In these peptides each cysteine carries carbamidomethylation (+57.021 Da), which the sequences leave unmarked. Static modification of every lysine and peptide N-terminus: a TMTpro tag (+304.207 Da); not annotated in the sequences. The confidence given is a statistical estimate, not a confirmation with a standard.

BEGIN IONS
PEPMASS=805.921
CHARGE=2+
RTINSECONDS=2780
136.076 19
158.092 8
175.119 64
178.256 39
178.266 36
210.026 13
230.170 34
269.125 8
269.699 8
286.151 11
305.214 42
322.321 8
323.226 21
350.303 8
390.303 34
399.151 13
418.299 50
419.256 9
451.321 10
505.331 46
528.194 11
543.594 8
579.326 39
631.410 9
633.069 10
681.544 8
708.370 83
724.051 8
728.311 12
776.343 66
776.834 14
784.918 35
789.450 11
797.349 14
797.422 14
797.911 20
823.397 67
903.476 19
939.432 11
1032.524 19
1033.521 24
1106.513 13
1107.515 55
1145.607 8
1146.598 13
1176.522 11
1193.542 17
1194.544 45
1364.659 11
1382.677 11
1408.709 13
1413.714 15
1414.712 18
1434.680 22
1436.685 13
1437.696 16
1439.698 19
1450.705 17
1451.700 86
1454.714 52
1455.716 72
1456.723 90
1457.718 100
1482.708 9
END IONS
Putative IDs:
  LSPADDELYQR (confidence 0.99)
Molecular formula: C64[13C]7H112N16[15N]2O24
Calculated mass: 1609.8272 Da
Cleavages seen: 7 of 10
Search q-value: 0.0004
Source protein: NADH dehydrogenase [ubiquinone] 1 alpha subcomplex assembly factor 3 (Ndufaf3, Q9JKL4)
Residues the ladder does not order: P3-D5, Y9-Q10
Fragment assignments: Y immonium = 136.076, y1-NH3 = 158.092, y1 = 175.119, y2-NH3 = 286.151, whole tag = 305.214, a1 = 390.303, PADD internal = 399.151, b1 = 418.299, b2 = 505.331, PADDE internal = 528.194, y4 = 579.326, y5 = 708.370, y6 = 823.397, b6 = 903.476, b7 = 1032.524, b7 M+1 = 1033.521, y9 = 1106.513, b8 = 1145.607, y10-NH3 = 1176.522, y10 = 1193.542

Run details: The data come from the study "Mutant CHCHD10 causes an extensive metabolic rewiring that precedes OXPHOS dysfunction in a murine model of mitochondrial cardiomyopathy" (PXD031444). Species: Mus musculus. Sample conditions: material: heart. Proteins were digested with trypsin. MS instrument: Orbitrap Fusion Lumos | fragmentation: HCD.